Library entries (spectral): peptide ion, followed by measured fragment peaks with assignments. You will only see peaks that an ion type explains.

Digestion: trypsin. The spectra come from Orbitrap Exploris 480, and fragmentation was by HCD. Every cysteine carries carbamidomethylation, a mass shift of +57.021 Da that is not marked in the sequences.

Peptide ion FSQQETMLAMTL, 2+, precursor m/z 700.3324
233.1494(999)[y2] 120.0805(356)[immonium F] 852.3558(334)[b7] 233.0953(250)[internal TM] 417.2141(218)[y4-H2O] 346.1787(218)[y3-H2O] 1036.4814(217)[b9] 132.1020(213)[y1]
215.1391(184)[y2-H2O] 965.4416(150)[b8] 203.0850(122)[internal AM] 703.3035(118)[b6-H2O] 205.1004(115)[internal TM-CO] 207.1125(114)[a2] 834.3443(107)[b7-H2O] 215.0849(104)[internal TM-H2O]
721.3135(95)[b6] 364.1903(95)[y3] 1018.4625(89)[b9-H2O] 491.2260(84)[b4] 316.1679(76)[internal MLA] 240.0981(69)[internal QE-H2O] 304.1318(69)[internal AMT] 386.1670(67)[internal QQE]
362.1386(65)[internal ETM] 359.1577(64)[internal QET] 363.1668(62)[b3] 947.4246(60)[b8-H2O] 473.2018(58)[internal SQQE] 835.3360(57)[b7-NH3] 258.1098(57)[internal QE]
Estimated probability: 99%

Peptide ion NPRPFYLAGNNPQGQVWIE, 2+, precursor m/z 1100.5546
1244.6172(999)[b11] 877.4393(539)[b16++] 272.1755(524)[internal WI-CO] 300.1695(465)[internal WI] 1753.8724(346)[b16] 368.2032(343)[b3] 827.9081(338)[b15++] 1130.5715(329)[b10]
1654.8062(315)[b15] 411.1983(312)[internal PQGQ] 226.1182(311)[internal PQ] 1725.8783(300)[a16] 959.5059(291)[b8] 819.3933(283)[b15-NH3++] 1469.7234(269)[b13] 286.1547(269)[internal VW]
261.1444(257)[y2] 956.4832(248)[y8] 888.4742(238)[b7] 970.4782(201)[b17++] 159.0911(185)[immonium W] 1441.7318(184)[a13] 1227.5907(178)[b11-NH3] 868.9268(175)[b16-NH3++]
1216.6212(171)[a11] 447.2225(161)[y3] 775.3817(154)[b6] 510.2641(153)[internal PQGQV] 1526.7395(144)[b14] 735.3675(140)[b13++] 763.8795(130)[b14++] 1016.5236(127)[b9]
622.8137(118)[b11++] 285.1556(118)[internal GQV] 186.0873(109)[internal QG]
Estimated probability: 99%

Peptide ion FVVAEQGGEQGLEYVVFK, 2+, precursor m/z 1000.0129
247.1435(999)[b2] 1325.6705(719)[y12] 219.1486(617)[a2] 346.2115(461)[b3] 294.1805(392)[y2] 120.0804(325)[immonium F] 393.2484(318)[y3] 954.5273(311)[y8]
1453.7288(255)[y13] 1653.8076(239)[y15] 1436.7040(237)[y13-NH3] 1268.6489(235)[y11] 1582.7719(232)[y14] 655.3800(203)[y5] 417.2484(179)[b4] 129.1019(177)[y1-H2O]
147.1123(175)[y1] 171.1123(169)[internal VA] 784.4226(169)[y6] 492.3166(164)[y4] 1082.5869(163)[y9] 300.1546(154)[internal VAE] 546.2909(113)[b5] 201.0864(110)[internal AE]
1065.5608(91)[y9-NH3] 1211.6278(90)[y10] 329.1448(87)[internal AEQ] 258.1081(83)[internal EQ] 1752.8777(71)[y16] 518.2961(68)[a5] 428.2129(67)[internal VAEQ] 136.0753(67)[immonium Y]
143.1175(64)[internal VA-CO] 389.2534(58)[a4] 240.0974(56)[internal EQ-H2O] 897.5072(56)[y7]
Estimated probability: 99%

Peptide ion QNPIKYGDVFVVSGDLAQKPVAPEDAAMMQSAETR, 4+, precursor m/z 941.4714
822.3775(999)[y7] 563.2798(717)[y5] 953.4180(699)[y8] 691.3376(685)[y6] 120.0809(446)[immonium F] 1024.4559(436)[y9] 631.3336(426)[b11++] 1703.7736(398)[y16]
1436.6151(381)[y13] 342.1304(369)[internal PED] 581.7985(347)[b10++] 243.1092(285)[b2] 1164.1228(280)[b22++] 718.8104(275)[y13++] 276.1666(270)[y2] 1162.5977(262)[b10]
413.1659(247)[internal APED] 1202.0660(242)[y23++] 1095.5026(227)[y10] 1015.5228(216)[b9] 810.4017(206)[b15++] 396.2604(200)[internal KPVA] 1261.6587(195)[b11] 476.2480(191)[y4]
484.2052(189)[internal PEDAA] 916.4465(180)[b8] 405.2095(179)[y3] 1210.5134(159)[y11] 998.4974(148)[b9-NH3]
Estimated probability: 90%